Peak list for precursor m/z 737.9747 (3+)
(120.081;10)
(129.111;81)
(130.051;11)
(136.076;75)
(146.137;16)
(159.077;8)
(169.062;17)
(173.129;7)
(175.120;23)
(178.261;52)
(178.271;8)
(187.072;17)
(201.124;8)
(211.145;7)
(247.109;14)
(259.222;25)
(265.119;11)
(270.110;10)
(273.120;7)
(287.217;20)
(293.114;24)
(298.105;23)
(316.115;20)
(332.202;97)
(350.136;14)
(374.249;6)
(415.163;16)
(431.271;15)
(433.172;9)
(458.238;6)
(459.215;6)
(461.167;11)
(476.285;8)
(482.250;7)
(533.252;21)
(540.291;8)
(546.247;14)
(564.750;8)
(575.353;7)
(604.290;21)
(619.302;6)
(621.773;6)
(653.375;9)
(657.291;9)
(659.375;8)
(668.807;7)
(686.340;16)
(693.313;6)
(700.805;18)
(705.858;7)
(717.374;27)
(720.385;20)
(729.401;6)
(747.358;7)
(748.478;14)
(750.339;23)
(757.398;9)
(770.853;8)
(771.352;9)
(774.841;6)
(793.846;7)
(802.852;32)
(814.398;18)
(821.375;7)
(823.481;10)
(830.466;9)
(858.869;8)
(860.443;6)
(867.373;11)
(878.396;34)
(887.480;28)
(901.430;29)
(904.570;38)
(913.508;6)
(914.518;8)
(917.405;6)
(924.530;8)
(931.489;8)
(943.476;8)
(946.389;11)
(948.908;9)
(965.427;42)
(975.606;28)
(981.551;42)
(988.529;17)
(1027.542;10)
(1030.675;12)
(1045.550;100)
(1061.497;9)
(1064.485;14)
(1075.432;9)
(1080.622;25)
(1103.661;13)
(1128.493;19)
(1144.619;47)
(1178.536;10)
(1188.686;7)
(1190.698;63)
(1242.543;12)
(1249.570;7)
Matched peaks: 175.12 [y1 +R]; 459.22 [y3 +HM[+15.9949]]; 546.25 [y4 +S]; 693.31 [y5 +F]; 750.34 [y6 +G]; 821.38 [y7 +A]; 878.40 [y8 +G]; 965.43 [y9 +S]; 1128.49 [y10 +Y]; 564.75 [y10^2+]; 1242.54 [y11 +N]; 621.77 [y11^2+]; 657.29 [y12^2+ +A]; 700.81 [y13^2+ +S]; 802.85 [y15^2+ +GF]; 867.37 [y16^2+ +E]; 948.91 [y17^2+ +Y]; 187.07 [b2 +EG]; 316.12 [b3 +E]; 482.25 [y4-CH4SO]; 686.34 [y6-CH4SO]; 814.40 [y8-CH4SO]; 901.43 [y9-CH4SO]; 1178.54 [y11-CH4SO]; 1249.57 [y12-CH4SO]; 668.81 [y13-CH4SO^2+]; 770.85 [y15-CH4SO^2+]; 793.85 [y15-H2O^2+]; 169.06 [b2-H2O]; 298.11 [b3-H2O]; 461.17 [b4-H2O]; 159.08 [a2]; 273.12 [int. SAN]; 350.14 [int. GEY]; 120.08 [imm. F]; 136.08 [imm. Y]; 771.35 [y15-CH4SO^2+ 13C]
Likeliest peptide: EGEYEGFSANYSGAGFSHM[+15.9949]R
ID confidence: secure
Modified residues: oxidation on M19
Theoretical neutral mass: 2210.8963 Da
Protein's organism: Rhizobium etli
Neutral mass: 2210.902 Da
Residues whose order the peaks leave open: E1-G2, G6-F7, H18-M19

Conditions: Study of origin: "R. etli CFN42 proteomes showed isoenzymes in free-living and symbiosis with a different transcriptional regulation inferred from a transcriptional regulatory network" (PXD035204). Sample from Rhizobium etli CFN 42. Cells lysed in urea/CHAPS, reduced, alkylated with IAA, ethanol-precipitated, lysines chemically acetylated, trypsin-digested, SDC removed; nano-LC-MS/MS on Orbitrap, MaxQuant label-free identification. Sample conditions: strain: CFN42; material: bacteroids from root nodules; setting: symbiosis with Phaseolus vulgaris; time: 18 days post-inoculation. Protease for the digest: trypsin. The fragmentation method was HCD, and the measurements were made on LTQ.